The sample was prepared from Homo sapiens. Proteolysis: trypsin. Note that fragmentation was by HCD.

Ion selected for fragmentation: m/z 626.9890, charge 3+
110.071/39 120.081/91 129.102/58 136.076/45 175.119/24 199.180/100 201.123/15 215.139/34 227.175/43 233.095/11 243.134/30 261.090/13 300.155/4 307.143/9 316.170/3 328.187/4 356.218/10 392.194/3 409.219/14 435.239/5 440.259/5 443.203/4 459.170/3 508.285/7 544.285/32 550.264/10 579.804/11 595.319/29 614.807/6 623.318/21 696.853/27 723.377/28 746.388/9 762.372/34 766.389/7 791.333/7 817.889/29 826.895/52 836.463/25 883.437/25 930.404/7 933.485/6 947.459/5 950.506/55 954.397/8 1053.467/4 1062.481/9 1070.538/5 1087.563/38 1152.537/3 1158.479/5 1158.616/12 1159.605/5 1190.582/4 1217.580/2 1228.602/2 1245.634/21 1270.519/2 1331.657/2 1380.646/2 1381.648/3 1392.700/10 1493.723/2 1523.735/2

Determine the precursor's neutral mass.
It comes to 1877.945 Da, via (m/z − 1.00728) × 3.

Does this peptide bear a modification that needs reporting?
No modifications to list.

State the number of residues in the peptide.
The peptide is 16 residues long.

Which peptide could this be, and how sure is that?
ILEMFSAHNLQSVFSR
Match confidence: near certain, 99%
Alternative assignments: none in contention

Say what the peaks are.
110.071,imm H
120.081,imm F
175.119,y1
199.180,a2
215.139,int LE-CO
227.175,b2
233.095,int EM-CO
243.134,int LE
261.090,int EM
356.218,b3
392.194,y3-NH3
409.219,y3
443.203,int FSAH
508.285,y4
544.285,y9^2
579.804,y10^2
595.319,y5
614.807,y11-NH3^2
623.318,y11^2
696.853,y12^2
723.377,y6
762.372,y13^2
817.889,y14-H2O^2
826.895,y14^2
836.463,y7
883.437,y15^2
933.485,y8-NH3
950.506,y8
1070.538,y9-NH3
1087.563,y9
1228.602,y11-NH3
1245.634,y11
1392.700,y12
1523.735,y13

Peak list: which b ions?
b2 and b3.

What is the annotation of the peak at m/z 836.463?
m/z 836.463, ion y7, the last 7 residues (LQSVFSR), charge 1+.